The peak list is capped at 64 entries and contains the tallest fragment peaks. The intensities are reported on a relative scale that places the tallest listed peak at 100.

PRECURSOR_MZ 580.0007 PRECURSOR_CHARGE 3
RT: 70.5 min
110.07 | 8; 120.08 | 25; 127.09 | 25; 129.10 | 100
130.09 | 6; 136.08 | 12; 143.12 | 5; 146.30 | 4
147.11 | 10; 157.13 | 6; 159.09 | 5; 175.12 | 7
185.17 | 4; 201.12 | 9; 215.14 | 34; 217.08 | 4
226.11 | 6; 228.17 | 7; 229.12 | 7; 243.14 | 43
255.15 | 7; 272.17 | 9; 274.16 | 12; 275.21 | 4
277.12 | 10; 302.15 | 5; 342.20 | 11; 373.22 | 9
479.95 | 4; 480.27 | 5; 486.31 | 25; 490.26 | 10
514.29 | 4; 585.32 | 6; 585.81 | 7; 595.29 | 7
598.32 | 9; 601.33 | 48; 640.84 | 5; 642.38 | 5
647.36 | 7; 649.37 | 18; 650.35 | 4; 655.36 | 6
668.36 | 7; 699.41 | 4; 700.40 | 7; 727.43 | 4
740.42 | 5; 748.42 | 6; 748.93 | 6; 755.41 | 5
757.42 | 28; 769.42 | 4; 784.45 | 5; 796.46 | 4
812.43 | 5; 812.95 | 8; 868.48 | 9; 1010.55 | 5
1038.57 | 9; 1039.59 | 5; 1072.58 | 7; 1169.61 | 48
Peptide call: IEVVKPSDLGVDLTPR
Match probability: 0.99
Elemental formula: C77H132N20O25
Calculated mass: 1736.9672 Da
Error: +7.5 ppm
Intensity explained: 49%
Bonds covered: 14 of 15
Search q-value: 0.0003
Taxon: Pogona vitticeps
Observed mass: 1736.980 Da
Order not fixed by the main ion series: S7-D8
Explained peaks:
175.12	y1
272.17	y2
373.22	y3
486.31	y4
601.33	y5
700.40	y6
757.42	y7
1072.58	y10
1169.61	y11
585.32	y11 2+
649.37	y12 2+
748.42	y14 2+
812.95	y15 2+
243.14	b2
342.20	b3
868.48	b8
255.15	y2-NH3
640.84	y12-NH3 2+
215.14	a2
201.12	EV-CO internal
228.17	VK internal
229.12	EV internal
585.81	y11 2+ 13C

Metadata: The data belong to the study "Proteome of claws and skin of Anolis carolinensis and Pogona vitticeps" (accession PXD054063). Species in the dataset: Anolis carolinensis and Pogona vitticeps. Experimental condition: material: back skin. Digestion protease: trypsin. Recorded with HCD fragmentation (instrument: Orbitrap Exploris 480).